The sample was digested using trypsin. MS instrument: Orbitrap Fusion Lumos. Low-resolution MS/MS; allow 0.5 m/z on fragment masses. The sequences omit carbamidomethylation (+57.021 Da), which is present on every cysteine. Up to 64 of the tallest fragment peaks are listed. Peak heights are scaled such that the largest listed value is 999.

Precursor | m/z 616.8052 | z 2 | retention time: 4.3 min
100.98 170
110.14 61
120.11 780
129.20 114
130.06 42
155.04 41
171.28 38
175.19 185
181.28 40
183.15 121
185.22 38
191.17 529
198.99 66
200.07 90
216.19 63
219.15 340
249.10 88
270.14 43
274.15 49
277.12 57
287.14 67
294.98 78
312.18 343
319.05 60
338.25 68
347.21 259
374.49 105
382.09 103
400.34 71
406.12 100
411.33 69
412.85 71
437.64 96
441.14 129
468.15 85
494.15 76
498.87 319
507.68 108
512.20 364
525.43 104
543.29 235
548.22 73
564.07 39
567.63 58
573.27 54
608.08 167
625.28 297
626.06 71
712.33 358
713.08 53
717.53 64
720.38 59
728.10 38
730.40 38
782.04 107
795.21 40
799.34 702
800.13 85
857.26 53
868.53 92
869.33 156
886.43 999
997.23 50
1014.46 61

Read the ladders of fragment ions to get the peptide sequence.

Precursor m/z 616.8052, charge 2+, neutral mass 1231.596 Da.

Take water plus a proton (19.018) as the start and read the y series from the C-terminus:
y1 175.19: +156.17 = R
y2 312.18: +136.99 = H
y3 441.14: +128.96 = E
y4 512.20: +71.06 = A
y5 625.28: +113.08 = L/I
y6 712.33: +87.05 = S
y7 799.34: +87.01 = S
y8 886.43: +87.09 = S
y9 1014.46: +128.03 = K/Q
Whole peptide (MH+) minus the last y ion: 218.14 = a gap (could be A + F, or A + M(+15.99), or M + S, in either order)

In the b series, reading runs from the N-terminus and begins at a proton (1.007):
b2 219.15: +218.14 = a gap (could be A + F, or A + M(+15.99), or M + S, in either order)
b3 347.21: +128.06 = K/Q

Reading, N- to C-terminus: [218.14 Da](K/Q)SSSLAEHR (unresolved stretches are given as masses). L stands for leucine or isoleucine, which have the same mass.

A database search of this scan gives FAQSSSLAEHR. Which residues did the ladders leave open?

218.14 = FA (calculated 218.106)
Total: 1231.595 Da calculated, 1231.596 Da from the precursor.

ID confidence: 99%
Assigned peaks: y1 = 175.19 | y2 = 312.18 | y3 = 441.14 | y4 = 512.20 | y5 = 625.28 | y6 = 712.33 | y7 = 799.34 | y7++ = 400.34 | y8 = 886.43 | y9 = 1014.46 | y9++ = 507.68 | y10++ = 543.29 | b2 = 219.15 | b3 = 347.21 | y4-H2O = 494.15 | y8-NH3 = 869.33 | y9-H2O++ = 498.87 | a2 = 191.17 | a3 = 319.05 | a4 = 406.12 | Imm-H = 110.14